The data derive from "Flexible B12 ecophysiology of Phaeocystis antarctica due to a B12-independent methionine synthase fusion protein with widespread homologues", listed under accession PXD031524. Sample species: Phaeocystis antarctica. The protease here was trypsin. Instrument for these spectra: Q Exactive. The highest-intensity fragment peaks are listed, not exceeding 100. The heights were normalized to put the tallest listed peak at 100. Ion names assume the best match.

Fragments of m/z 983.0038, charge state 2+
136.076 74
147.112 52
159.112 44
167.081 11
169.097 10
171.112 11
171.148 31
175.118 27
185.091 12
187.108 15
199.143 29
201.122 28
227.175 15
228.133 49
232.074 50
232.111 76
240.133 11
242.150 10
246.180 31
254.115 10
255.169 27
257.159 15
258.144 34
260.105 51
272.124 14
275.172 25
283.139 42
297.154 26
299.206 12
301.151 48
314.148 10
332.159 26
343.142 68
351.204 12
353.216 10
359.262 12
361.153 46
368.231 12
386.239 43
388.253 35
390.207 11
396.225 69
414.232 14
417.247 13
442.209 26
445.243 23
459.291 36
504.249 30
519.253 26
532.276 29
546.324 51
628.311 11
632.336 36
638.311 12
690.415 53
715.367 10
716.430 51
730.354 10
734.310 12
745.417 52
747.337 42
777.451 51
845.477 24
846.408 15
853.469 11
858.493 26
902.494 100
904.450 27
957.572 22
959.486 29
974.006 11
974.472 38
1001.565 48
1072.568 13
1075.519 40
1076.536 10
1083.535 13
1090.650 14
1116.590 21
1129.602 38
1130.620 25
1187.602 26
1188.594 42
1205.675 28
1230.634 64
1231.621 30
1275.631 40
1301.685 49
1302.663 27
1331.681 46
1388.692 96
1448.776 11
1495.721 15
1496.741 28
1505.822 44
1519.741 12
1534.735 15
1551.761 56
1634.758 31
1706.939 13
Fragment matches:
y1 +K 147.11
y2 +Q 275.17
y3 +L 388.25
y4 +A 459.29
y5 +S 546.32
y7 +GL 716.43
y8 +E 845.48
y9 +G 902.49
y10 +V 1001.57
y11 +D 1116.59
y12 +N 1230.63
y13 +A 1301.69
y14 +S 1388.69
y15 +Y 1551.76
b2 +SV 187.11
b4 +GG 301.15
b5 +L 414.23
y2-H2O 257.16
y2-NH3 258.14
y15-NH3 1534.74
b2-H2O 169.10
b4-H2O 283.14
b5-H2O 396.23
a2 159.11
a5 386.24
precursor-H2O^2 974.01
precursor-NH3^2 974.47
internal GGL 228.13
internal DVG 272.12
imm Y 136.08
Interpretation: SVGGLYSANDVGEGLSALQK
Certainty: 0.90
Alternative assignments: none
Mods: none; Molecular formula: C84H137N23O31; Calculated mass: 1963.9851 Da; Precursor mass error: +4.1 ppm; Explained intensity: 41%; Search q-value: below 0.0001; Source protein: Glutaredoxin domain-containing protein (PANT1444_LOCUS5280, A0A7S0HBS5); Location: 161-180; Taxon: Phaeocystis antarctica; Stretches of unproven order: S1-V2, G14-L15
Probable co-eluting peptide: C(cam)VTVGDKDVTISPSFLVK [z=2] - y2 246.18, b2 260.11, y3 359.26, b3 361.15, y6 690.42, y7 777.45, y10 1090.65, b11 1188.59, y11 1205.68, b12 1275.63, y14 1505.82